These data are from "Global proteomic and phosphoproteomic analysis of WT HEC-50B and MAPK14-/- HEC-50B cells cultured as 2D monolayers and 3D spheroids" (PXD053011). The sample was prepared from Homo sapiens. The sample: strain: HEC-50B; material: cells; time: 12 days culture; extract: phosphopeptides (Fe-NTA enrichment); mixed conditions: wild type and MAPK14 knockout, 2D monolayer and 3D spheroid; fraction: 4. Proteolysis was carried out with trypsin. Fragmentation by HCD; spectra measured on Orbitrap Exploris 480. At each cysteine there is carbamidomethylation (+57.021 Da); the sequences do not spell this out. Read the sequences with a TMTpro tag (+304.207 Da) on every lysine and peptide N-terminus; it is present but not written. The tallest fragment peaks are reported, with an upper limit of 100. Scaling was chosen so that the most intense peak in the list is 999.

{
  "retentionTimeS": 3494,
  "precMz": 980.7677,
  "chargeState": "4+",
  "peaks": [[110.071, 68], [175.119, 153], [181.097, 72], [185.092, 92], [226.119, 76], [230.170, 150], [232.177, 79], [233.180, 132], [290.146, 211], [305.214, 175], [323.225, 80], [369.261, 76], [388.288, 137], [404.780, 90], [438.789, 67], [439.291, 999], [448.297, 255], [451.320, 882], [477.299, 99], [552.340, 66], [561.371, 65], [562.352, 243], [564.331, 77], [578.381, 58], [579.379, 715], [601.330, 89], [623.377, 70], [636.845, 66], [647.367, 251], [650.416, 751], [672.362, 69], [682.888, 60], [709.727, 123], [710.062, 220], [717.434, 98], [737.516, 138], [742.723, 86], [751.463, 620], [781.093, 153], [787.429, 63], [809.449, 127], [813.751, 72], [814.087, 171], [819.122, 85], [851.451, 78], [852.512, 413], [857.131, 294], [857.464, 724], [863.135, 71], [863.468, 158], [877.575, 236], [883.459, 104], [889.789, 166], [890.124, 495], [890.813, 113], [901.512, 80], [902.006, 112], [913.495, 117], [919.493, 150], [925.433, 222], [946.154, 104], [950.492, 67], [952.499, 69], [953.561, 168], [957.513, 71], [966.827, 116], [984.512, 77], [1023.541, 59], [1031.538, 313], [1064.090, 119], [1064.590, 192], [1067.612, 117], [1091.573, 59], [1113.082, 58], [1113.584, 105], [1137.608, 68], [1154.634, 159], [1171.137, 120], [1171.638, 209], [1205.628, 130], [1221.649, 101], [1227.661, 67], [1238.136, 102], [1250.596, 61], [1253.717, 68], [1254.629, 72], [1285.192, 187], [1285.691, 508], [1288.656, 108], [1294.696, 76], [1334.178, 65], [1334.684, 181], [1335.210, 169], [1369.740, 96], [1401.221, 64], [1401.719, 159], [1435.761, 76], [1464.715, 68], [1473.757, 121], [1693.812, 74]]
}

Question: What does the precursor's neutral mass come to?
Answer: It is 3919.042 Da, since (m/z − 1.00728) × 4 gives that value.

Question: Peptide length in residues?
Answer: 28 residues long.

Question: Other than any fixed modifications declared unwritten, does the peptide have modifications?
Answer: Yes: phosphorylation on S3.

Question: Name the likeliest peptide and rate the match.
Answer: KAS[Phospho]PEAASTPRDPIDVDLDVSNTTTAQK - 0.99

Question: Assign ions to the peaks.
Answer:
451.320 → y1
579.379 → y2
650.416 → y3
751.463 → y4
852.512 → y5
953.561 → y6
1067.612 → y7
1154.634 → y8
883.459 → y22^3+
737.516 → b1
369.261 → b1^2+
404.780 → b2^2+
601.330 → b5^2+
636.845 → b6^2+
672.362 → b7^2+
950.492 → b12^2+
1113.082 → b15^2+
813.751 → b17^3+
851.451 → b18^3+
1334.178 → b19^2+
889.789 → b19^3+
561.371 → y2-H2O
562.352 → y2-NH3
1137.608 → y8-NH3
877.575 → b3-H3PO4
439.291 → b3-H3PO4^2+
552.340 → b5-H3PO4^2+
623.377 → b7-H3PO4^2+
901.512 → b12-H3PO4^2+
1064.090 → b15-H3PO4^2+
1171.137 → b17-H3PO4^2+
1285.192 → b19-H3PO4^2+
305.214 → tag ion
814.087 → b17^3+ M+1
890.124 → b19^3+ M+1
902.006 → b12-H3PO4^2+ M+1
1064.590 → b15-H3PO4^2+ M+1
1113.584 → b15^2+ M+1
1171.638 → b17-H3PO4^2+ M+1
1285.691 → b19-H3PO4^2+ M+1
1334.684 → b19^2+ M+1

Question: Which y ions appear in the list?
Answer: y1, y2, y3, y4, y5, y6, y7, y8 and y22.

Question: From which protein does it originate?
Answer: Isoform PML-11 of Protein PML (PML, P29590-11), residues 401 to 428.

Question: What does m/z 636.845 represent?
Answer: The ion at m/z 636.845 is b6^2+, corresponding to the first 6 residues (KASPEA), charge 2+.